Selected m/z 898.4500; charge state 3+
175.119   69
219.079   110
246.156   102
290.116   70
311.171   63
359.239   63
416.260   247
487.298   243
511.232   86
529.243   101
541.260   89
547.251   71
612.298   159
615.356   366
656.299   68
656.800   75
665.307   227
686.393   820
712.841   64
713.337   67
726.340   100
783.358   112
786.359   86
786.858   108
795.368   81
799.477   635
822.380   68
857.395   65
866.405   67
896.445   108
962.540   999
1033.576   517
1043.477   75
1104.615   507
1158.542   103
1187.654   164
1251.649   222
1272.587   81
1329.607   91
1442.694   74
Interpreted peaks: 175.12 = y1+, 246.16 = y2+, 359.24 = y3+, 416.26 = y4+, 487.30 = y5+, 615.36 = y6+, 686.39 = y7+, 799.48 = y8+, 962.54 = y9+, 1033.58 = y10+, 1104.62 = y11+, 1251.65 = y12+, 547.25 = b6+, 1158.54 = b12+, 1272.59 = b13+, 1329.61 = b14+, 665.31 = b14++, 1442.69 = b15+, 795.37 = b16++, 866.41 = b18++, 1187.65 = y12-CH4SO+, 311.17 = b4-H2O+, 529.24 = b6-H2O+, 656.30 = b14-H2O++, 656.80 = b14-NH3++, 712.84 = b15-H2O++, 713.34 = b15-NH3++, 786.36 = b16-H2O++, 786.86 = b16-NH3++, 822.38 = b17-NH3++, 857.40 = b18-H2O++, 219.08 = SM internal, 290.12 = M[Oxidation]AA internal, 541.26 = PKDEA internal, 612.30 = PKDEAA internal
Proposed sequence: GGTLSMPKDEAANGLM[Oxidation]AAYLAQAGLAR
ID confidence: 0.99
Backbone bonds with an ion: 16 of 26 | From protein: Collectin-11 (COLEC11, Q9BWP8) | Residues: 174-200 | Order not fixed by the main ion series: G1-M6, P7-A12

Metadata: The sample was prepared from Homo sapiens. Digestion was done with trypsin. Frag. method: HCD.